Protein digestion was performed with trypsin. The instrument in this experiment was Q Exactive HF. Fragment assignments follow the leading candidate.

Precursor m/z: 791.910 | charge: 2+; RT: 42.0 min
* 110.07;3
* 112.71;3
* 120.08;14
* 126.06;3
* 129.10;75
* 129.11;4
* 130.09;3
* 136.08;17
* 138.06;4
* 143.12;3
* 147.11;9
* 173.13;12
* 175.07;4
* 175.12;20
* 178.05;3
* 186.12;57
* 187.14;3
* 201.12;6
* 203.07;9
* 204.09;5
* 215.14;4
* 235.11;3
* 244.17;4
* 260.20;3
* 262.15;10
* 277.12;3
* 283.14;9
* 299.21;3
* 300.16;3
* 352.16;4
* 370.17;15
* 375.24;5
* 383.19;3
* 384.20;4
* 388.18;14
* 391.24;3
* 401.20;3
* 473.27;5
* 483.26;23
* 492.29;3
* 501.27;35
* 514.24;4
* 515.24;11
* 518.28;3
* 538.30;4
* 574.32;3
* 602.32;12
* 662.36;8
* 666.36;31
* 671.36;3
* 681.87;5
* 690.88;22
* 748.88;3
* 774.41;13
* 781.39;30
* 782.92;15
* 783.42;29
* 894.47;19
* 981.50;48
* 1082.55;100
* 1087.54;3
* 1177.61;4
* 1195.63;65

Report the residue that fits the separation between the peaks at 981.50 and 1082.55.
Between the peaks lies a gap of 101.05, matching threonine (T), for which the residue mass is 101.05.

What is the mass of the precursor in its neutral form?
1581.805 Da, from (m/z − 1.00728) × 2.

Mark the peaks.
y1 +R 175.12 | y2 +S 262.15 | y3 +I 375.24 | y4 +Y 538.30 | y5 +Q 666.36 | y6 +D 781.39 | y7 +L 894.47 | y8 +S 981.50 | y9 +T 1082.55 | y10 +L 1195.63 | y11++ +K 662.36 | y12++ +G 690.88 | b2 +SD 203.07 | b4 +GK 388.18 | b5 +L 501.27 | b6 +T 602.32 | y10-H2O 1177.61 | y12-H2O++ 681.87 | b4-H2O 370.17 | b5-H2O 483.26 | a2 175.07 | a5 473.27 | internal SL-CO 173.13 | internal GK 186.12 | internal LT-CO 187.14 | internal SL 201.12 | internal LT 215.14 | internal GKL 299.21 | R immonium 129.11 | Y immonium 136.08

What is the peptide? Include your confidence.
SDGKLTSLDQYISR (almost certain)